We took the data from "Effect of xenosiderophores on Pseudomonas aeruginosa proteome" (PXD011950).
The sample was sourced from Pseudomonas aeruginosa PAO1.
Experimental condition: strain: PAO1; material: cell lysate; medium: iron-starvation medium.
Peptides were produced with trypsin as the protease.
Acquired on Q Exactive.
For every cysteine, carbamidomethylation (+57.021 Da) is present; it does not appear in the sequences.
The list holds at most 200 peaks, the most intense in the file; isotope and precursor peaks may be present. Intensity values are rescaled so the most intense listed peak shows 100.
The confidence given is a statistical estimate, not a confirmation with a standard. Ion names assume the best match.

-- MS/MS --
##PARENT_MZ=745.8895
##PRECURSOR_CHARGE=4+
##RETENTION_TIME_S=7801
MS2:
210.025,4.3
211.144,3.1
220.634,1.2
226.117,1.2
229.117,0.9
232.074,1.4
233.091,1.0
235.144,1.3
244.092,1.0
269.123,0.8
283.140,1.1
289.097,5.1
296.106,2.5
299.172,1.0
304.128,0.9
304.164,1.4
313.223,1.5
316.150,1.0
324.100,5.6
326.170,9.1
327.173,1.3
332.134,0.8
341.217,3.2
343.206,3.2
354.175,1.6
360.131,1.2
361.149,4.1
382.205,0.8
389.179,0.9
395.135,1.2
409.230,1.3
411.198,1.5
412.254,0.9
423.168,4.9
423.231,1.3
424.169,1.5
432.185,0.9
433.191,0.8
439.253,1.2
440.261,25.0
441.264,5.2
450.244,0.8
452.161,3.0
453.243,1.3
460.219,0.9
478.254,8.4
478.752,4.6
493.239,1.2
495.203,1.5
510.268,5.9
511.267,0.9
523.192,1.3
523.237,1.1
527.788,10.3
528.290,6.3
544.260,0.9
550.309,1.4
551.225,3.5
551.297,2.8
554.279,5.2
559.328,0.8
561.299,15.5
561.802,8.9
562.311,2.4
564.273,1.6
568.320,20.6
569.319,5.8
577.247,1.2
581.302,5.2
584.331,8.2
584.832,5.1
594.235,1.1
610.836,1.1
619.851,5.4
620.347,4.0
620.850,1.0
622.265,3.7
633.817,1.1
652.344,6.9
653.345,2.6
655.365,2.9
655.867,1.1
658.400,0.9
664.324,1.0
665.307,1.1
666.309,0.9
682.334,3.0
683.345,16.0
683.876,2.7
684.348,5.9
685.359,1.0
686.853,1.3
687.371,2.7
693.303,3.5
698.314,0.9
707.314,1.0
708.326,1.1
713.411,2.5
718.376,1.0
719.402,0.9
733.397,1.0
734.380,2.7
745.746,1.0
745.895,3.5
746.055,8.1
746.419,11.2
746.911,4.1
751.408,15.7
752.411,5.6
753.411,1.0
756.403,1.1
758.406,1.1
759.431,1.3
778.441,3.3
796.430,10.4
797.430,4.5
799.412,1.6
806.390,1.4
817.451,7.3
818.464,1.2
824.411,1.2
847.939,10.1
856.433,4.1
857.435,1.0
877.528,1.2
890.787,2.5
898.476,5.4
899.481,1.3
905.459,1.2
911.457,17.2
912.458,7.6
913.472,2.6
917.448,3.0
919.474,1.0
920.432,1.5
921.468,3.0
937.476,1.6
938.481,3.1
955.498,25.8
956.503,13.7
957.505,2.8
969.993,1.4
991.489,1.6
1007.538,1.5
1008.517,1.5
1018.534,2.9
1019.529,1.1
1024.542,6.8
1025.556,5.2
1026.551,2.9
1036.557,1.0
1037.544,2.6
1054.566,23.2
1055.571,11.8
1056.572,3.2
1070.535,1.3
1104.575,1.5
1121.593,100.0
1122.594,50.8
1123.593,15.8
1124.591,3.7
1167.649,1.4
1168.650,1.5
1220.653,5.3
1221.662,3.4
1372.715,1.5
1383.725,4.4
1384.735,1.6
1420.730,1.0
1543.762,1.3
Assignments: 211.14 [PL internal] | 220.63 [y4++] | 226.12 [PQ internal] | 229.12 [LD internal] | 232.07 [AC internal] | 244.09 [DQ internal] | 283.14 [b3] | 289.10 [GAC internal] | 296.11 [CY-CO internal] | 299.17 [QVA internal] | 304.16 [VFG internal] | 324.10 [CY internal] | 326.17 [PLD internal] | 327.17 [PLD internal isotope] | 341.22 [VAAV internal] | 343.21 [y3] | 354.18 [PQQ internal] | 360.13 [AGAC internal] | 395.14 [ACY internal] | 411.20 [b4] | 423.17 [CYV internal] | 423.23 [y4-NH3] | 424.17 [CYV internal isotope] | 439.25 [PLDI internal] | 440.26 [y4] | 441.26 [y4 isotope] | 452.16 [GACY internal] | 453.24 [PQQV internal] | 493.24 [b5-NH3] | 510.27 [b5] | 511.27 [b5 isotope] | 551.30 [y5-NH3] | 554.28 [PLDID internal] | 561.30 [y10++] | 561.80 [y10++ isotope] | 564.27 [b6-NH3] | 568.32 [y5] | 569.32 [y5 isotope] | 581.30 [b6] | 610.84 [y11++] | 652.34 [b7] | 653.35 [b7 isotope] | 683.35 [y6] | 684.35 [y6 isotope] | 733.40 [b8-H2O] | 734.38 [b8-NH3] | 751.41 [b8] | 752.41 [b8 isotope] | 753.41 [b8 2nd isotope] | 796.43 [y7] | 797.43 [y7 isotope] | 898.48 [b9] | 899.48 [b9 isotope] | 911.46 [y8] | 912.46 [y8 isotope] | 955.50 [b10] | 956.50 [b10 isotope] | 957.51 [b10 2nd isotope] | 1024.54 [y9] | 1036.56 [b11-H2O] | 1037.54 [b11-NH3] | 1054.57 [b11] | 1055.57 [b11 isotope] | 1056.57 [b11 2nd isotope] | 1104.58 [y10-NH3] | 1121.59 [y10] | 1122.59 [y10 isotope] | 1123.59 [y10 2nd isotope] | 1124.59 [y10 3rd isotope] | 1167.65 [b12] | 1168.65 [b12 isotope] | 1220.65 [y11] | 1221.66 [y11 isotope] | 1383.73 [y12] | 1384.74 [y12 isotope] | 1543.76 [y13]
ID: GPQQVAAVFGVLAAGACYVPLDIDQPPAR
Estimated probability: 99%
Molecular formula: C134H210N36O39S; Monoisotopic mass: 2979.5277 Da; Intensity explained: 70%; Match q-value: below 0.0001; Protein: Pyochelin synthetase PchE (pchE, G3XCV2); Precursor neutral mass: 2979.529 Da